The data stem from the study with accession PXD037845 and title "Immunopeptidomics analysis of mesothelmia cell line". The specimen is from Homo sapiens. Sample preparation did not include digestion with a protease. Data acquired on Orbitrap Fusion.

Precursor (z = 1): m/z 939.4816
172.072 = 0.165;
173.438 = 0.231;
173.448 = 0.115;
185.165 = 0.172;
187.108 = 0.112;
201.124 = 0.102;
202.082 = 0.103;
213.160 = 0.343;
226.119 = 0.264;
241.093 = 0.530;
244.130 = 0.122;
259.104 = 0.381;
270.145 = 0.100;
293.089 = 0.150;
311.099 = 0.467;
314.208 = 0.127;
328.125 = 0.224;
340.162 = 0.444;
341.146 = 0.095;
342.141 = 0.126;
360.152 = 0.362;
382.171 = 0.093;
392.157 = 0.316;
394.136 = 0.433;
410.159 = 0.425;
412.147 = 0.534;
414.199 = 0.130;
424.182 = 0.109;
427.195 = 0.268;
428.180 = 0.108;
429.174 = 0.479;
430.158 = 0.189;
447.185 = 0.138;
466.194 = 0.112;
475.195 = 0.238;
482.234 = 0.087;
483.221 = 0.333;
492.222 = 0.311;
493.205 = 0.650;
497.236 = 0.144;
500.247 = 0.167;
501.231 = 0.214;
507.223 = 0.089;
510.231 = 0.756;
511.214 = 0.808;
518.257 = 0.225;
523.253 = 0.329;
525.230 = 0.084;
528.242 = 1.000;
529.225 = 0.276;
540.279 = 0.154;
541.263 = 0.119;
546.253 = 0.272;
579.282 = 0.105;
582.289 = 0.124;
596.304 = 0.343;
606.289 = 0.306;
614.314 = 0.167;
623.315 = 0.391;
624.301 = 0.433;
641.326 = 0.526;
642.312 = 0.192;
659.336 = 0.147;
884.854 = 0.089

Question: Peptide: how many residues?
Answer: The peptide has 9 residues.

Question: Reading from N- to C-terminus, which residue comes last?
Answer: Y, that is, tyrosine.

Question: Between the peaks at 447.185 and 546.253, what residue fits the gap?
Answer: The spacing of 99.068 matches valine (V), whose residue mass is 99.068.

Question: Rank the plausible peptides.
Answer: TSNGSVLVY
How sure: secure, 98%

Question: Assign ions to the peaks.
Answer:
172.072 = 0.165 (unassigned);
173.438 = 0.231 (unassigned);
173.448 = 0.115 (unassigned);
185.165 = 0.172 (unassigned);
187.108 = 0.112 (unassigned);
201.124 = 0.102 (unassigned);
202.082 = 0.103 (unassigned);
213.160 = 0.343 (unassigned);
226.119 = 0.264 (GSV-H2O internal);
241.093 = 0.530 (SNG-H2O internal);
244.130 = 0.122 (GSV internal);
259.104 = 0.381 (SNG internal);
270.145 = 0.100 (unassigned);
293.089 = 0.150 (unassigned);
311.099 = 0.467 (unassigned);
314.208 = 0.127 (unassigned);
328.125 = 0.224 (unassigned);
340.162 = 0.444 (unassigned);
341.146 = 0.095 (unassigned);
342.141 = 0.126 (b4-H2O);
360.152 = 0.362 (b4);
382.171 = 0.093 (unassigned);
392.157 = 0.316 (unassigned);
394.136 = 0.433 (unassigned);
410.159 = 0.425 (unassigned);
412.147 = 0.534 (unassigned);
414.199 = 0.130 (unassigned);
424.182 = 0.109 (unassigned);
427.195 = 0.268 (unassigned);
428.180 = 0.108 (unassigned);
429.174 = 0.479 (b5-H2O);
430.158 = 0.189 (b5-NH3);
447.185 = 0.138 (b5);
466.194 = 0.112 (unassigned);
475.195 = 0.238 (unassigned);
482.234 = 0.087 (unassigned);
483.221 = 0.333 (unassigned);
492.222 = 0.311 (unassigned);
493.205 = 0.650 (unassigned);
497.236 = 0.144 (unassigned);
500.247 = 0.167 (unassigned);
501.231 = 0.214 (unassigned);
507.223 = 0.089 (unassigned);
510.231 = 0.756 (unassigned);
511.214 = 0.808 (unassigned);
518.257 = 0.225 (a6);
523.253 = 0.329 (unassigned);
525.230 = 0.084 (unassigned);
528.242 = 1.000 (b6-H2O);
529.225 = 0.276 (b6-NH3);
540.279 = 0.154 (unassigned);
541.263 = 0.119 (unassigned);
546.253 = 0.272 (b6);
579.282 = 0.105 (unassigned);
582.289 = 0.124 (unassigned);
596.304 = 0.343 (unassigned);
606.289 = 0.306 (unassigned);
614.314 = 0.167 (unassigned);
623.315 = 0.391 (unassigned);
624.301 = 0.433 (unassigned);
641.326 = 0.526 (b7-H2O);
642.312 = 0.192 (b7-NH3);
659.336 = 0.147 (b7);
884.854 = 0.089 (unassigned)

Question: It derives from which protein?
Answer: WD repeat-containing protein 11 (WDR11, Q9BZH6), residues 492 to 500.

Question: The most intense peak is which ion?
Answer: m/z 528.242, ion b6-H2O, the first 6 residues (TSNGSV), charge 1+ after loss of water.

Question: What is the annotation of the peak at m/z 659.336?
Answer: At m/z 659.336: b7, corresponding to the first 7 residues (TSNGSVL), charge 1+.

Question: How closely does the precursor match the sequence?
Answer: The m/z should be 939.4782 in theory, so the error is +3.6 ppm.